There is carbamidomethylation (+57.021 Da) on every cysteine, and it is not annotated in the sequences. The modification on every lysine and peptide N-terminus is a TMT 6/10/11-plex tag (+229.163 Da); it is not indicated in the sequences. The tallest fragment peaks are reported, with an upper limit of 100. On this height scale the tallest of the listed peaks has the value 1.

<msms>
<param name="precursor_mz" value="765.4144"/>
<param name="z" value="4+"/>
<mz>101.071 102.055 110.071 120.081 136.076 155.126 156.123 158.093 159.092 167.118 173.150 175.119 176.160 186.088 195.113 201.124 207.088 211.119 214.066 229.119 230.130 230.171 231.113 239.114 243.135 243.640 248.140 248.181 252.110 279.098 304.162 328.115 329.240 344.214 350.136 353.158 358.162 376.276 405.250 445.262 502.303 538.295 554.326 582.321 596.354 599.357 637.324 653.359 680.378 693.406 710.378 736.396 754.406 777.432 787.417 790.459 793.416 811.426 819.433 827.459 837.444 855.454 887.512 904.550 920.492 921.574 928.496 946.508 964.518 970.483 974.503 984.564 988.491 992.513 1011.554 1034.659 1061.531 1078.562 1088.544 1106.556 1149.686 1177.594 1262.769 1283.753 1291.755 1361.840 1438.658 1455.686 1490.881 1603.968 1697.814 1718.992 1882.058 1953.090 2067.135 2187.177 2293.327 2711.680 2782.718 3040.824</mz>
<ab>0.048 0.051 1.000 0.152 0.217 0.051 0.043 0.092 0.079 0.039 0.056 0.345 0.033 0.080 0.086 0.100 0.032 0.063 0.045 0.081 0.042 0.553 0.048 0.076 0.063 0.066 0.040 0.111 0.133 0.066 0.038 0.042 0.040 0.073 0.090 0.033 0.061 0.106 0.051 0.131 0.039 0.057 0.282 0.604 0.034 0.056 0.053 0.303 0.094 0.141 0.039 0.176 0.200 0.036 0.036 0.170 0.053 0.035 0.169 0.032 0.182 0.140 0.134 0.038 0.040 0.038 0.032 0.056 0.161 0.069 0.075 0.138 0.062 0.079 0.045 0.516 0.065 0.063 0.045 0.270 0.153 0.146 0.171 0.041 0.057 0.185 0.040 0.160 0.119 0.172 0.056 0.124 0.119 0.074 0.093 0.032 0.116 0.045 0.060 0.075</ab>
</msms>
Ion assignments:
175.119	y(1) +R
304.162	y(2) +E
921.574	y(5) +FKI
1034.659	y(6) +I
1149.686	y(7) +D
1262.769	y(8) +I
1361.840	y(9) +V
1490.881	y(10) +E
1603.968	y(11) +L
1718.992	y(12) +D
1882.058	y(13) +Y
1953.090	y(14) +A
2067.135	y(15) +N
344.214	b(1) +N
445.262	b(2) +T
582.321	b(3) +H
653.359	b(4) +A
754.406	b(5) +T
855.454	b(6) +T
992.513	b(7) +H
1106.556	b(8) +N
1177.594	b(9) +A
1455.686	b(11) +YD
1697.814	b(13) +LE
637.324	b(15)+++ +VI
158.093	y(1)-NH3
904.550	y(5)-NH3
2187.177	y(16)-NH3
736.396	b(5)-H2O
837.444	b(6)-H2O
974.503	b(7)-H2O
1088.544	b(8)-H2O
1438.658	b(11)-NH3
554.326	a(3)
827.459	a(6)
964.518	a(7)
1078.562	a(8)
186.088	internal NA
201.124	internal DL-CO
211.119	internal TH-CO
229.119	internal DL
239.114	internal TH
243.135	internal LE
252.110	internal HN
279.098	internal YD
350.136	internal AYD
353.158	internal THN
358.162	internal DLE
102.055	imm E
110.071	imm H
120.081	imm F
136.076	imm Y
230.171	tag ion
Peptide: NTHATTHNAYDLEVIDIFKIER
Match confidence: 99%
Could also be: nothing close
Modified residues: only the fixed ones
Chemical formula: C131[13C]8H218N34[15N]2O41
Calculated monoisotopic mass: 3057.6289 Da
Error: -0.1 ppm
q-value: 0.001
Protein: Poly [ADP-ribose] polymerase 1 (PARP1, P09874)
Position in protein: 820-841

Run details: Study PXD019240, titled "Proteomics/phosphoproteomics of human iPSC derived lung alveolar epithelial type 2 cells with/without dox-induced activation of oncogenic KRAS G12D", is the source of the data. Organism of origin: Homo sapiens. Enzyme used for proteolysis: trypsin. Instrument for these spectra: Q Exactive HF-X. Fragment peaks have been charge-reduced to 1+ wherever their charge could be determined.